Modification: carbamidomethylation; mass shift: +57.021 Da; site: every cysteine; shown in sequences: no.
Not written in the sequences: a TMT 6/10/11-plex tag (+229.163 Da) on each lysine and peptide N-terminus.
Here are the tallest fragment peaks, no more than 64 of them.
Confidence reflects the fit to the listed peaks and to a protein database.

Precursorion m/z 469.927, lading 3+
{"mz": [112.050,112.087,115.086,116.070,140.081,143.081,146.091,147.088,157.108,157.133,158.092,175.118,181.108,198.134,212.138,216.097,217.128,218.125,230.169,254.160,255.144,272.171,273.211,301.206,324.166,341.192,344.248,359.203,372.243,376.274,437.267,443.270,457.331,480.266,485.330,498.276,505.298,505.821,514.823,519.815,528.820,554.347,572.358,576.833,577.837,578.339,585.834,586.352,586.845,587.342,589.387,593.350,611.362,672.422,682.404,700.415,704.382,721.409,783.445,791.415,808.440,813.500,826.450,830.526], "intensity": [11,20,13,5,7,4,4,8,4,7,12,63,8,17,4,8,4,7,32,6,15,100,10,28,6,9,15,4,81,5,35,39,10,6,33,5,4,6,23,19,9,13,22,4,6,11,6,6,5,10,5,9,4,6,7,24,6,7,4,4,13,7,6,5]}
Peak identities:
112.087  R-NH3 immonium
157.108  y1-H2O
158.092  y1-NH3
175.118  y1
216.097  internal-SQ
230.169  intact tag
254.160  y2-H2O
255.144  y2-NH3
272.171  y2
273.211  a1
301.206  b1
341.192  y3-H3PO4
344.248  a2
372.243  b2
437.267  precursor-H3PO4^3+
457.331  a3
485.330  b3
505.298  y9-H3PO4^2+
519.815  b8-H3PO4^2+
554.347  b4-H2O
572.358  b4
672.422  a5
682.404  b5-H2O
700.415  b5
704.382  precursor^2+
813.500  b6
Sequences that fit:
  AAISQLRS(+79.97)PR	99%
PTMs: phosphorylation on S8 | Calculated monoisotopic mass: 1406.7598 Da | Intensity explained: 66% | Bond coverage: 8 of 9 | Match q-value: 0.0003 | Protein match: Serine/threonine-protein kinase OSR1 (OXSR1, O95747) | Residues: 352-361 | Observed mass: 1406.759 Da | Order taken from the database: R7-S8

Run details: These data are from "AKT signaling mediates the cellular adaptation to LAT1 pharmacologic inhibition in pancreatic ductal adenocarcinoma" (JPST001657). The biological material was derived from Homo sapiens. The protein sample was treated with trypsin for digestion. MS/MS acquired on Q Exactive.